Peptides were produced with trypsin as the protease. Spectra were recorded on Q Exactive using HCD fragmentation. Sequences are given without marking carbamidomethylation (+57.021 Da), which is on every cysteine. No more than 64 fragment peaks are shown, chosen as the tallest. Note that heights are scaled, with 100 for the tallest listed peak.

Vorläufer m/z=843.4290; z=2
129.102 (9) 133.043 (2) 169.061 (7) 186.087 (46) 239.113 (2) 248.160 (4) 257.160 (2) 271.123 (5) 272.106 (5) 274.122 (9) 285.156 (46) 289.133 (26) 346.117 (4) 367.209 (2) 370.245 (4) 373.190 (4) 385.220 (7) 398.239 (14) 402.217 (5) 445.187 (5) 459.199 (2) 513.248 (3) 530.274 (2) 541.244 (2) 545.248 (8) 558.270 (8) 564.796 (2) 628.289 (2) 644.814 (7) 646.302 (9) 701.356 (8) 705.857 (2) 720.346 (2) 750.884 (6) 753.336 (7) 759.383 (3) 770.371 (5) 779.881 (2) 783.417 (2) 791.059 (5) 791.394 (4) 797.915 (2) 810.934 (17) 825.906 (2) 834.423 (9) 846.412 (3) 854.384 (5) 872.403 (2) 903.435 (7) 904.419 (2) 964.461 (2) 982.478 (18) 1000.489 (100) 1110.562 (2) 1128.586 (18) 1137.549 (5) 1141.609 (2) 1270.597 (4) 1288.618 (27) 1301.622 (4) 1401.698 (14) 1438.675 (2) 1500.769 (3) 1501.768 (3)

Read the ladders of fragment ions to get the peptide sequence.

Given a precursor m/z of 843.4290 and a charge of 2+, the neutral mass equals 1684.843 Da.

y ladder from the C-terminus, baseline water + proton = 19.018:
y2 248.160: +229.142 = maybe K + T; order not shown
y3 385.220: +137.060 = H
y4 545.248: +160.028 = C(+57.02)
y5 646.302: +101.054 = T
y6 759.383: +113.081 = L/I
y7 846.412: +87.029 = S
y8 903.435: +57.023 = G
y9 1000.489: +97.054 = P
y10 1128.586: +128.097 = K
y11 1288.618: +160.032 = C(+57.02)
y12 1401.698: +113.080 = L/I
y13 1500.769: +99.071 = V
End of the y ladder to MH+: 185.08 = maybe A + N, or G + Q; order not shown

b series, reading in from the N-terminus, initial value a proton (1.007):
b2 186.087: +185.080 = maybe A + N, or G + Q; order not shown
b3 285.156: +99.069 = V
b4 398.239: +113.083 = L/I
b5 558.270: +160.031 = C(+57.02)
b7 783.417: +225.147 = maybe K + P; order not shown
b? 1141.609: +358.192 = residues left unassigned
b? 1301.622: +160.013 = C(+57.02)
b? 1438.675: +137.053 = H
Between the last b ion and the whole peptide (MH+ - H2O): 229.17 = residues left unassigned

The steps fix (185.080 Da)VLCKPGSLTCH(229.142 Da), where a mass stands for residues that they leave open. L = Leu or Ile.

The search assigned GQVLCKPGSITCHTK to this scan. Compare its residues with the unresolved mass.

185.080: GQ, 185.080 by calculation
229.142: TK, 229.143 by calculation
The peptide's calculated mass is 1684.839 Da.

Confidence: very high
Assigned peaks: 1000.489 is y9 | 285.156 is b3 | 186.087 is b2 | 1288.618 is y11 | 289.133 is CK internal | 982.478 is y9-H2O | 1128.586 is y10 | 1401.698 is y12 | 398.239 is b4 | 129.102 is y1-H2O | 274.122 is LC internal | 834.423 is p-H2O(2+) | 646.302 is y5 | 701.356 is y12(2+) | 545.248 is y4 | 558.270 is b5 | 385.220 is y3 | 903.435 is y8 | 169.061 is b2-NH3 | 644.814 is y11(2+) | 750.884 is y13(2+) | 402.217 is LCK internal | 770.371 is b14(2+) | 373.190 is VLC internal | 1301.622 is b12 | 1270.597 is y11-H2O | 248.160 is y2 | 370.245 is a4 | 759.383 is y6 | 846.412 is y7 | 1501.768 is y13 iso1 | 1500.769 is y13 | 133.043 is immonium C(cam) | 367.209 is y3-H2O | 530.274 is a5 | 257.160 is a3 | 1110.562 is y10-H2O | 239.113 is HT internal | 1141.609 is b11 | 564.796 is y10(2+) | 541.244 is b5-NH3 | 783.417 is b7 | 628.289 is y5-H2O | 1438.675 is b13